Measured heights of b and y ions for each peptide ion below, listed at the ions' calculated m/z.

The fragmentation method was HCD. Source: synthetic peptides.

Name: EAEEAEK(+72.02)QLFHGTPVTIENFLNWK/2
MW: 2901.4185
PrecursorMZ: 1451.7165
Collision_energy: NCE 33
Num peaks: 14
147.1128 839 y(1)+
201.0870 558 b(2)+
330.1296 801 b(3)+
333.1921 943 y(2)+
447.2350 999 y(3)+
560.3191 752 y(4)+
707.3875 425 y(5)+
821.4304 717 y(6)+
950.4730 610 y(7)+
987.4266 845 b(8)+
1164.6047 481 y(9)+
1360.7260 481 y(11)+
1518.7952 921 y(13)+
1542.7070 862 b(13)+

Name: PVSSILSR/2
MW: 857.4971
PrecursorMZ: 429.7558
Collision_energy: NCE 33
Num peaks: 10
175.1190 302 y(1)+
197.1284 130 b(2)+
262.1510 38 y(2)+
284.1605 26 b(3)+
371.1925 9 b(4)+
375.2350 58 y(3)+
488.3191 41 y(4)+
575.3511 103 y(5)+
662.3832 999 y(6)+
761.4516 325 y(7)+

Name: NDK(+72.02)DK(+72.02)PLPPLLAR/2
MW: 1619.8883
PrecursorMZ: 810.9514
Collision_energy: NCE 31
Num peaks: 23
175.1190 480 y(1)+
230.0771 126 b(2)+
246.1561 95 y(2)+
359.2401 21 y(3)+
430.1932 298 b(3)+
472.3242 11 y(4)+
478.2402 37 b(7)++
538.8450 32 y(9)++
545.2202 275 b(4)+
569.3770 60 y(5)+
631.8350 11 b(10)++
666.4297 719 y(6)+
745.3363 65 b(5)+
779.5138 69 y(7)+
842.3890 15 b(6)+
876.5665 999 y(8)+
955.4731 9 b(7)+
1052.5259 20 b(8)+
1076.6826 201 y(9)+
1149.5786 7 b(9)+
1191.7096 196 y(10)+
1262.6627 7 b(10)+
1446.7838 10 b(12)+

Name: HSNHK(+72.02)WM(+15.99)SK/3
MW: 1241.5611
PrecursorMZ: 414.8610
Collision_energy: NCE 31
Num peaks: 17
147.1128 430 y(1)+
225.0982 926 b(2)+
234.1448 291 y(2)+
238.6037 191 b(4)++
284.1334 38 y(4)++
338.6617 824 b(5)++
339.1411 554 b(3)+
381.1802 285 y(3)+
384.1915 170 y(5)++
431.7014 256 b(6)++
452.7209 290 y(6)++
476.2000 729 b(4)+
505.2191 115 b(7)++
553.2584 297 y(8)++
567.2595 999 y(4)+
676.3162 151 b(5)+
767.3756 324 y(5)+

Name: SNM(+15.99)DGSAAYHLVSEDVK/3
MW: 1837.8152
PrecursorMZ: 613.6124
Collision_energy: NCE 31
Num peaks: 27
147.1128 560 y(1)+
202.0822 516 b(2)+
246.1812 999 y(2)+
289.1450 18 y(5)++
349.1176 181 b(3)+
361.2082 72 y(3)+
463.7507 44 y(8)++
464.1446 47 b(4)+
521.1660 38 b(5)+
525.7009 10 b(10)++
577.2828 321 y(5)+
580.8010 56 y(10)++
616.3195 159 y(11)++
659.8355 27 y(12)++
675.2932 6 b(13)++
676.3512 203 y(6)+
688.3463 266 y(13)++
739.8145 18 b(14)++
745.8597 144 y(14)++
789.4352 308 y(7)+
797.3279 16 b(15)++
819.3774 37 y(15)++
926.4942 100 y(8)+
1089.5575 145 y(9)+
1160.5946 11 y(10)+
1231.6317 31 y(11)+
1593.6486 3 b(15)+